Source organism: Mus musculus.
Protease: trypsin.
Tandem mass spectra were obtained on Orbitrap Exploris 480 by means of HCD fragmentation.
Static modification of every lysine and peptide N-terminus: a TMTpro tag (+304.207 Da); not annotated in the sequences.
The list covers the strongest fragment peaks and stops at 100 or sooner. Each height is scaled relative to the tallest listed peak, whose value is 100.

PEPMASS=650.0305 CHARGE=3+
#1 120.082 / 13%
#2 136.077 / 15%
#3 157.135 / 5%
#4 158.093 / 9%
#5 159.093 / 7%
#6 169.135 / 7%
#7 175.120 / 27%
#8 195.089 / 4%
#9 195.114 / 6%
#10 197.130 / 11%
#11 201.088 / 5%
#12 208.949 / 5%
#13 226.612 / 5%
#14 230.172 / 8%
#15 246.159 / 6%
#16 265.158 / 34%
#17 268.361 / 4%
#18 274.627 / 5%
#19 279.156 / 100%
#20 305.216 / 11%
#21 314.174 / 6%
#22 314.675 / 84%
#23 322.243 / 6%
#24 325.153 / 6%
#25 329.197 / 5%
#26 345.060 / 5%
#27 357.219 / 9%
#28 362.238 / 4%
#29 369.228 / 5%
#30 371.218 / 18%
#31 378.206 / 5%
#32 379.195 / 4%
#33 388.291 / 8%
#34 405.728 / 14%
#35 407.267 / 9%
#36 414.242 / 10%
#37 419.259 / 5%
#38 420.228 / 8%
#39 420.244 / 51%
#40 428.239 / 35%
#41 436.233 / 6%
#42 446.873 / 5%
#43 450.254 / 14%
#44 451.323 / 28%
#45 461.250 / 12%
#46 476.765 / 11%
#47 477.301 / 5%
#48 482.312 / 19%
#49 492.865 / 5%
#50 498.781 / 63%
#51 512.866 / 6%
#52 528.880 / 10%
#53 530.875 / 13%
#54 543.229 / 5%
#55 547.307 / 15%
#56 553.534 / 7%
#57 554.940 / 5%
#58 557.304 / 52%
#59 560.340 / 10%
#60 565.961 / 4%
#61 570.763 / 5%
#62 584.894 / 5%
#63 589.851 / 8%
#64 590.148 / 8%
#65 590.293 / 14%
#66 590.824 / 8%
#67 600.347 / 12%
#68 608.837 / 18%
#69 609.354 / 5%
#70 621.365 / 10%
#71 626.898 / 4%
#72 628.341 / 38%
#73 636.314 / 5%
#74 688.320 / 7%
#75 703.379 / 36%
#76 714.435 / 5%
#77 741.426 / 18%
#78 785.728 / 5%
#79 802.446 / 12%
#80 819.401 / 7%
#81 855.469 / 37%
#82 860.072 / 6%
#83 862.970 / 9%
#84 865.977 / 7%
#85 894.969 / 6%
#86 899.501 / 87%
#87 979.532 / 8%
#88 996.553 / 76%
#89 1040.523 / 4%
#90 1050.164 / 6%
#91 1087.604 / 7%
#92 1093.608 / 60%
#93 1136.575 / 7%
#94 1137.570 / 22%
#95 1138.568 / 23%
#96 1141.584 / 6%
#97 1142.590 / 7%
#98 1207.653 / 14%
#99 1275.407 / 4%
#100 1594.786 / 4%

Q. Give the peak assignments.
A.
158.093: y1-NH3
169.135: PV-CO internal
175.120: y1
195.114: PP internal
197.130: PV internal
246.159: y2
279.156: b2^2
305.216: cleaved tag
314.675: b3^2
371.218: b4^2
407.267: PPVL internal
420.244: b1
428.239: b5^2
436.233: HALN internal
450.254: y8^2
461.250: y4
476.765: b6^2
498.781: y9^2
547.307: y10^2
557.304: b2
590.293: y5
600.347: a3
628.341: b3
703.379: y6
741.426: b4
802.446: y7
855.469: b5
899.501: y8
979.532: y9-NH3
996.553: y9
1093.608: y10
1207.653: y11

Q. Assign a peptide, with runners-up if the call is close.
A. DHALNPPPVLETNAR
Posterior probability: 99%

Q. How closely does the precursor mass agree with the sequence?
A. Computed m/z 650.0239, giving +10.2 ppm error.

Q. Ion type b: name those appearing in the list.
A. b1, b2, b3, b4, b5 and b6.

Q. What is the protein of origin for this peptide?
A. N-acetylglucosamine-1-phosphotransferase subunits alpha/beta (Gnptab, Q69ZN6), residues 798 to 812.